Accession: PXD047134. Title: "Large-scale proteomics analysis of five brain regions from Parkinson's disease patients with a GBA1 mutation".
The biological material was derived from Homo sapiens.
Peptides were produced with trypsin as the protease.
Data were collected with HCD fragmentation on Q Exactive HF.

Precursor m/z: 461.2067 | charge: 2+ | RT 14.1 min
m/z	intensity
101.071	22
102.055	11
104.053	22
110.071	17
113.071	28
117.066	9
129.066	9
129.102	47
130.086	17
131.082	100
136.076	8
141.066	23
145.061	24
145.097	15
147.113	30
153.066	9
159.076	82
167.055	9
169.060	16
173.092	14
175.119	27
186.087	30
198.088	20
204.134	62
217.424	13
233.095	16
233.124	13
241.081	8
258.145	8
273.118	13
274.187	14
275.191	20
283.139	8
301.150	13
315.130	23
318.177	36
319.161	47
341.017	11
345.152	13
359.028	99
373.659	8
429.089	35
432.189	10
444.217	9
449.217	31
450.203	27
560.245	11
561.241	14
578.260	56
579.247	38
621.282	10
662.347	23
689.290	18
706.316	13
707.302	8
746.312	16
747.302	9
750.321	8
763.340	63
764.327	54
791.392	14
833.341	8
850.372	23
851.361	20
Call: ASGQEMNGK
Conf.: confident
Lower-ranked matches: none
Modified residues: none; Elemental formula: C35H60N12O15S; Precursor error: -3.6 ppm; Bonds covered: 8 of 8
Fragment ions:
101.071	22	immonium Q
102.055	11	immonium E
104.053	22	immonium M
110.071	17	?
113.071	28	?
117.066	9	int(SG-CO)
129.066	9	?
129.102	47	y1-H2O
130.086	17	y1-NH3
131.082	100	a2
136.076	8	?
141.066	23	b2-H2O
145.061	24	int(SG)
145.097	15	?
147.113	30	y1
153.066	9	?
159.076	82	b2
167.055	9	?
169.060	16	?
173.092	14	?
175.119	27	?
186.087	30	int(GQ)
198.088	20	b3-H2O
204.134	62	y2
217.424	13	?
233.095	16	?
233.124	13	?
241.081	8	?
258.145	8	?
273.118	13	int(SGQ)
274.187	14	?
275.191	20	?
283.139	8	?
301.150	13	y3-NH3
315.130	23	int(GQE)
318.177	36	y3
319.161	47	?
341.017	11	?
345.152	13	y6-NH3++
359.028	99	?
373.659	8	y7-NH3++
429.089	35	?
432.189	10	y4-NH3
444.217	9	?
449.217	31	y4
450.203	27	?
560.245	11	y5-H2O
561.241	14	?
578.260	56	y5
579.247	38	?
621.282	10	?
662.347	23	?
689.290	18	y6-NH3
706.316	13	y6
707.302	8	?
746.312	16	y7-NH3
747.302	9	?
750.321	8	?
763.340	63	y7
764.327	54	?
791.392	14	?
833.341	8	y8-NH3
850.372	23	y8
851.361	20	?